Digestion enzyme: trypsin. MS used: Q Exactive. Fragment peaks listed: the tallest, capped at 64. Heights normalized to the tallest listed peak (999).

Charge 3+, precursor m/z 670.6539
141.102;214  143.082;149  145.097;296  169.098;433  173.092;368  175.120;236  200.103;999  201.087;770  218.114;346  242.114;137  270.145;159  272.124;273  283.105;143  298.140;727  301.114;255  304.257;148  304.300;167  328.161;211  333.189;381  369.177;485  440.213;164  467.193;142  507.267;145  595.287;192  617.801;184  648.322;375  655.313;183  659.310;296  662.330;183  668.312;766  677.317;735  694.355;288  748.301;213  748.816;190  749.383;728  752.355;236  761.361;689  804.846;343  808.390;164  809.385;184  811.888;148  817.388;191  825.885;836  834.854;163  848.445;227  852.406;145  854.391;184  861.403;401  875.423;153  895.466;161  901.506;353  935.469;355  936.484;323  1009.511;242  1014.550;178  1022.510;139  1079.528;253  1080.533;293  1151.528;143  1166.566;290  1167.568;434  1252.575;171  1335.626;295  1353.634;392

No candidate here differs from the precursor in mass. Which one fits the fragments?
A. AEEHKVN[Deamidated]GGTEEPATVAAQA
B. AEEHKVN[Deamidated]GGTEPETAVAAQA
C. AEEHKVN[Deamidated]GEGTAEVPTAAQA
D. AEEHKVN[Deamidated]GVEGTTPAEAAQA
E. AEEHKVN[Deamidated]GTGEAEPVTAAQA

Which one? D, AEEHKVN[Deamidated]GVEGTTPAEAAQA. b and y ion matches: 9 for A, 9 for B, 9 for C, 14 for D and 9 for E.

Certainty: high
Interpreted peaks: y2-18 at 200.103, b16^2 at 825.885, b2 at 201.087, b13-18^2 at 668.312, b13^2 at 677.317, b5^2 at 298.140, b15^2 at 761.361, internal PAEA at 369.177, internal PA at 169.098, b17^2 at 861.403, b13 at 1353.634, a2 at 173.092, y2 at 218.114, b13-18 at 1335.626, b6 at 694.355, y3-17 at 272.124, b15-18^2 at 752.355, internal PA-28 at 141.102, b5 at 595.287, b12-18^2 at 617.801, b7 at 809.385, b12 at 1252.575, internal PAEAA at 440.213, internal TPA at 270.145, internal AA at 143.082, b17-18^2 at 852.406, b11 at 1151.528, b4 at 467.193